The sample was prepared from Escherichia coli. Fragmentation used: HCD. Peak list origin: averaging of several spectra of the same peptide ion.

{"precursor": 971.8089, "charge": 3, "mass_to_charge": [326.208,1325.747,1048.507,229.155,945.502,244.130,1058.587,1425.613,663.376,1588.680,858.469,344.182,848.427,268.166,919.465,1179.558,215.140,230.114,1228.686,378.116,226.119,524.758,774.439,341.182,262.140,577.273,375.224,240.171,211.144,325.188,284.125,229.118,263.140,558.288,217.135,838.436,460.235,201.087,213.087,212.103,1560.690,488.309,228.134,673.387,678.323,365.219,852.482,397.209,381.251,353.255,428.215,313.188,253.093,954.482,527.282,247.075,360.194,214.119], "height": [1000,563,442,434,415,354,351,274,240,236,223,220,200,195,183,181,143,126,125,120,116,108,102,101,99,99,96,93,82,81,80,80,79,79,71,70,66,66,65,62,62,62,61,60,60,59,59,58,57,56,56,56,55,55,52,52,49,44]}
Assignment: DHPQVTGLAEMMDYPGIISGQNALLDK
Match confidence: confident
Also possible: none
Backbone bonds with an ion: 17 of 26 | Order not fixed by the main ion series: D1-H2, P3-V5, G7-L8, M12-D13, G16-I17, G20-Q21, N22-A23, D26-K27
Peak assignments: 1325.747 (y13); 1048.507 (b10); 945.502 (y9); 244.130 (y2-H2O); 1058.587 (y10); 1425.613 (b13); 663.376 (y13 2+); 1588.680 (b14); 858.469 (y8); 848.427 (b8); 268.166 (internal PGI); 919.465 (b9); 1179.558 (b11); 1228.686 (y12); 378.116 (internal MMD); 226.119 (internal PQ); 524.758 (b10 2+); 262.140 (y2); 577.273 (b5); 375.224 (y3); 325.188 (internal PQV); 229.118 (internal LD); 460.235 (b9 2+); 201.087 (internal AE); 1560.690 (a14); 488.309 (y4); 228.134 (internal QV); 673.387 (y6); 678.323 (b6); 381.251 (internal PGII); 253.093 (b2); 247.075 (internal MD)